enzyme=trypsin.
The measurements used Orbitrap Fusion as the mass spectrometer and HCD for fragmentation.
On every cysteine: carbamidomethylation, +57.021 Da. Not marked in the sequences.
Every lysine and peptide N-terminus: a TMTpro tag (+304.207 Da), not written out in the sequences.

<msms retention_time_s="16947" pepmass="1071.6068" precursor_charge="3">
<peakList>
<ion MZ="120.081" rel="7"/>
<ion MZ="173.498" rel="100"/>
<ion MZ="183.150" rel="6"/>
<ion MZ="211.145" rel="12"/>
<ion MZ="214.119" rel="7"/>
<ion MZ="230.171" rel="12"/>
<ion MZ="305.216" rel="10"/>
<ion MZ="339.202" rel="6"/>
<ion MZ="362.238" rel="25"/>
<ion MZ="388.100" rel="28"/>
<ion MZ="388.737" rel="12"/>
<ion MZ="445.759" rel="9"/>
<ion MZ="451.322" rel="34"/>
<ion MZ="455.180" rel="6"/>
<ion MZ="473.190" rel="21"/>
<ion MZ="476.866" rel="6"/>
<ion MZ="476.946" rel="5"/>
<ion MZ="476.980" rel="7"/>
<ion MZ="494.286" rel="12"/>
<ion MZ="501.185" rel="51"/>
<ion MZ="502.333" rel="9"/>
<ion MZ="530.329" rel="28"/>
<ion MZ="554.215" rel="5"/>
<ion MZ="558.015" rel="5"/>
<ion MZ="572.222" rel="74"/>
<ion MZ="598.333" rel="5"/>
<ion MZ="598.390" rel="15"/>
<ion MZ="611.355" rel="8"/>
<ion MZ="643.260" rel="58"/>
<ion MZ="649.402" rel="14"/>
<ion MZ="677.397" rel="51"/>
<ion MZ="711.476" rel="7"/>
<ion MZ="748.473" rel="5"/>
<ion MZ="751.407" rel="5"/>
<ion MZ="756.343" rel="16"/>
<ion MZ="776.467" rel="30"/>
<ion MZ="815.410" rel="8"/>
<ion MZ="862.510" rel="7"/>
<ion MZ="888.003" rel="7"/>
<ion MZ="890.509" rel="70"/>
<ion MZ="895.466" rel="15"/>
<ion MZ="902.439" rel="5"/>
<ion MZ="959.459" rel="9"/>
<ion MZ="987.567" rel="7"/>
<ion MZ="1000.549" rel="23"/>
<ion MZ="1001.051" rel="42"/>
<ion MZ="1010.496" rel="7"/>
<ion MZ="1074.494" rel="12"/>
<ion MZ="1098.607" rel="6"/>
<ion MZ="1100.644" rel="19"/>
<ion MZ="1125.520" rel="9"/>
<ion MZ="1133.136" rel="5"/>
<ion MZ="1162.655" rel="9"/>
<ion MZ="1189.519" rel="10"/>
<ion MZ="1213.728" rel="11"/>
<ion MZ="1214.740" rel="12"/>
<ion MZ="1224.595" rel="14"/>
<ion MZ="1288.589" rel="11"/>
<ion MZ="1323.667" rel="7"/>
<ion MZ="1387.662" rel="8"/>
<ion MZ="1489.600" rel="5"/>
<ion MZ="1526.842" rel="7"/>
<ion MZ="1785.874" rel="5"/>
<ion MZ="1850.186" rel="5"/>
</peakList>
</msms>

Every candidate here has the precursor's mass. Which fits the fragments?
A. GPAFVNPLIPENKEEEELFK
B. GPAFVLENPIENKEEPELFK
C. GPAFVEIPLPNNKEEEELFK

Pick A, GPAFVNPLIPENKEEEELFK. In terms of matched b and y ions, the counts are 13 for A, 9 for B and 8 for C.

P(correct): 99%
Fragment ions: 451.322 -> y1 | 598.390 -> y2 | 711.476 -> y3 | 1098.607 -> y6 | 1000.549 -> y11(2+) | 362.238 -> b1 | 530.329 -> b3 | 677.397 -> b4 | 776.467 -> b5 | 890.509 -> b6 | 987.567 -> b7 | 1100.644 -> b8 | 1213.728 -> b9 | 502.333 -> a3 | 649.402 -> a4 | 748.473 -> a5 | 862.510 -> a6 | 120.081 -> F immonium | 305.216 -> cleaved tag | 1001.051 -> y11(2+) isotope | 1214.740 -> b9 isotope